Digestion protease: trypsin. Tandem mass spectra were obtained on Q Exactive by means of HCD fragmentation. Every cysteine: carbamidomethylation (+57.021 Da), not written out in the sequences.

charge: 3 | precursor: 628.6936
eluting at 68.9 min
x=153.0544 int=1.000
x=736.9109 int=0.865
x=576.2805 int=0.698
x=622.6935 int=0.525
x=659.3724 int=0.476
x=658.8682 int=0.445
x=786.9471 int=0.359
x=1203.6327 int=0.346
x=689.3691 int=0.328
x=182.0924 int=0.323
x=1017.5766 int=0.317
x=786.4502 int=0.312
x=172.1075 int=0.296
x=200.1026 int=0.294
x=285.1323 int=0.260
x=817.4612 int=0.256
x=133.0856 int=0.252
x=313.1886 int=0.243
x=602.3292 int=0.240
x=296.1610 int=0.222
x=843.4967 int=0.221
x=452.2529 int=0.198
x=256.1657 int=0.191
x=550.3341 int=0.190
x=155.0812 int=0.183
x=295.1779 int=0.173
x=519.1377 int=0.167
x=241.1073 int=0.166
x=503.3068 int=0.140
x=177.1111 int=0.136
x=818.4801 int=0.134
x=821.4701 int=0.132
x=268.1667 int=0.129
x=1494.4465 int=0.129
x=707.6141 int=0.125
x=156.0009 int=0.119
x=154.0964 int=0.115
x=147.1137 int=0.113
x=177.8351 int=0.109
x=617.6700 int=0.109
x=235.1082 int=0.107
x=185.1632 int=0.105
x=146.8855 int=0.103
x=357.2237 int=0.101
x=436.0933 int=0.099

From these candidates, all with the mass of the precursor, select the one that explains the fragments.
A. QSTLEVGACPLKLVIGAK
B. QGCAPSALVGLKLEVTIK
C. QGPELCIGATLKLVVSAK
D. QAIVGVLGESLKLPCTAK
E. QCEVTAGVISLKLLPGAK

Choice D, QAIVGVLGESLKLPCTAK. Matching the b and y ions to the spectrum gives 1 for A, 2 for B, 1 for C, 12 for D and 1 for E.

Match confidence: 99%
Marked peaks:
147.11  y1 +K
576.28  y5
689.37  y6 +L
817.46  y7 +K
1017.58  y9 +SL
1203.63  y11 +GE
602.33  y11^2
658.87  y12^2 +L
736.91  y14^2 +GV
786.45  y15^2 +V
200.10  b2 +QA
313.19  b3 +I
182.09  b2-18
295.18  b3-18
296.16  b3-17
452.25  b5-17
550.33  b6-18
172.11  a2
622.69  prec-18^3
256.17  int(VGV)
659.37  y12^2+i
786.95  y15^2+i